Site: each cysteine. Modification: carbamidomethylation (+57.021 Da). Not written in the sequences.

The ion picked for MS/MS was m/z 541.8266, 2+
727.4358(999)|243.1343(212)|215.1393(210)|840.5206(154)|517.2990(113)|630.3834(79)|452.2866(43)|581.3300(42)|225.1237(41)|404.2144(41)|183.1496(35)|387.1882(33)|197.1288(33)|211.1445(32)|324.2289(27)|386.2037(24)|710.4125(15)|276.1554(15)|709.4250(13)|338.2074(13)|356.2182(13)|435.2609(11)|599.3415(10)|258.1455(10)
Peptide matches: {"ELLPLLQEK": "99%"}
Modified residues: none
Molecular formula: C50H87N11O15
Mass error: +0.3 ppm
Intensity explained: 98%
Organism: Trichoplusia ni
Measured neutral mass: 1081.639 Da
Ions assigned: 183.1496 is internal LP-CO; 211.1445 is internal LP; 215.1393 is a2; 225.1237 is b2-H2O; 243.1343 is b2; 258.1455 is y2-H2O; 276.1554 is y2; 324.2289 is internal LLP; 338.2074 is b3-H2O; 356.2182 is b3; 386.2037 is y3-H2O; 387.1882 is y3-NH3; 404.2144 is y3; 435.2609 is b4-H2O; 452.2866 is internal PLLQ; 517.2990 is y4; 581.3300 is internal PLLQE; 630.3834 is y5; 709.4250 is y6-H2O; 710.4125 is y6-NH3; 727.4358 is y6; 840.5206 is y7

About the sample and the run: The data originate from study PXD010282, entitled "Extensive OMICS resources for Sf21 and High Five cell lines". The study's record names Spodoptera frugiperda and Trichoplusia ni. Conditions of this sample: strain: High Five; material: cells; extract: tryptic peptides, high pH reversed-phase prefractionated; method: MaxQuant Andromeda peak list, HCD FTMS. Protein digestion was performed with trypsin. Processing: isotope clusters collapsed and converted to charge 1; other peaks left as measured.